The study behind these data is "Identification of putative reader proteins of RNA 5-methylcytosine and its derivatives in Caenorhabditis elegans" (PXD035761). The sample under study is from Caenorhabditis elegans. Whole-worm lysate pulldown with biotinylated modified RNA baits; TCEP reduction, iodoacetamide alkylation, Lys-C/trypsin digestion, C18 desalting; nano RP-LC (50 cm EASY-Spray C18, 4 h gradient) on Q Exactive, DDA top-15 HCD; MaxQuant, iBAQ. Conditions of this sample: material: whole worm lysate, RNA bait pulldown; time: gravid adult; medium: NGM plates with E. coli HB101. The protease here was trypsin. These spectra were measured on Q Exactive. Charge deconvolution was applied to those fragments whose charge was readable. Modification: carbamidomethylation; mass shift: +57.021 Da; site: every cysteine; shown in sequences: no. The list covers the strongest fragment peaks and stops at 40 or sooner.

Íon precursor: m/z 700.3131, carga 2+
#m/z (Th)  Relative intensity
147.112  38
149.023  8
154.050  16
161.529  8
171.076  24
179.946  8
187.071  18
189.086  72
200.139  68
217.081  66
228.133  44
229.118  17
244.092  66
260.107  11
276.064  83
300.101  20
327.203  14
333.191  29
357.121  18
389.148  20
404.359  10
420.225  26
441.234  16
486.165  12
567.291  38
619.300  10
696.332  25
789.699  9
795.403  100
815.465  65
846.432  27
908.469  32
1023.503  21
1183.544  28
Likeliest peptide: SECDIVEFSWK (prob. 99%)
Modifications: only the fixed ones | Formula: C62H90N14O21S | Monoisotopic mass: 1398.6126 Da | Error: -0.7 ppm | Share of listed intensity explained: 53% | Cleavages seen: 8 of 10 | From protein: Dynein heavy chain, cytoplasmic (dhc-1, Q19020) | Protein positions: 4511-4521
Fragment ions: 147.112 y1 | 333.191 y2 | 420.225 y3 | 567.291 y4 | 696.332 y5 | 795.403 y6 | 1023.503 y8 | 1183.544 y9 | 217.081 b2 | 189.086 a2 | 229.118 internal DI | 276.064 internal CD | 389.148 internal CDI